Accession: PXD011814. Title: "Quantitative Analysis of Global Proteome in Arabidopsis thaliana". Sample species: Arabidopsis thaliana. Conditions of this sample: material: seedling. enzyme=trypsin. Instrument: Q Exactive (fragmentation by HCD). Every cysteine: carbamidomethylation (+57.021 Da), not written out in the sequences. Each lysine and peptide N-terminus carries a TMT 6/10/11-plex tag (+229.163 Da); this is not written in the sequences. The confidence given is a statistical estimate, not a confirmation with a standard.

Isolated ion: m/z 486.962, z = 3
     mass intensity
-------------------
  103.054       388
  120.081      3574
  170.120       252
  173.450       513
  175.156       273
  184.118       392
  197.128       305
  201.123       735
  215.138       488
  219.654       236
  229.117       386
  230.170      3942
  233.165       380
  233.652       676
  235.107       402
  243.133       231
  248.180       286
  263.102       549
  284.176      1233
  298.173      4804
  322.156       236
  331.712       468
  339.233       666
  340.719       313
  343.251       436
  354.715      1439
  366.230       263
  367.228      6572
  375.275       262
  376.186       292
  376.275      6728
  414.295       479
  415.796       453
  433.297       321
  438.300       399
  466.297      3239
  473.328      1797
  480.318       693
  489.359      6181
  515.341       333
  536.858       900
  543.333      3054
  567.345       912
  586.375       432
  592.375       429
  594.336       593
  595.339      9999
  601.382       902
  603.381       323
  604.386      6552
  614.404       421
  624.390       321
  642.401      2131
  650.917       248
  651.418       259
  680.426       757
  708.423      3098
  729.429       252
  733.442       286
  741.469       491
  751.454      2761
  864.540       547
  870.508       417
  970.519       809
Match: HVELFDLK [secure, 99%]
Mods: only the fixed ones
Intensity explained: 77%
Bond coverage: 7 of 7
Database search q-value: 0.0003
Precursor neutral mass: 1457.864 Da
Order not shown by the fragments: none
What each peak is:
b_3	595.339
y_1	376.275
b_1	367.228
y_3	604.386
y_2	489.359
b_3(2+)	298.173
intact tag	230.170
imm F	120.081
b_2	466.297
b_4	708.423
y_4	751.454
b_4(2+)	354.715
a_3	567.345
b_6	970.519
a_4	680.426
VE-28 internal	201.123
b_2(2+)	233.652
a_1	339.233
FD internal	263.102
y_5	864.540
EL-28 internal	215.138
y_3-18	586.375
FD-28 internal	235.107
a_2	438.300
b_1(2+)	184.118
VE internal	229.117
LFD internal	376.186
y_4-18	733.442
EL internal	243.133
Apparently also in the isolation window: IAEVVELEKPK [z=4] - y_2 473.328, b_3 543.333, b_4 642.401, b_5 741.469, b_6 870.508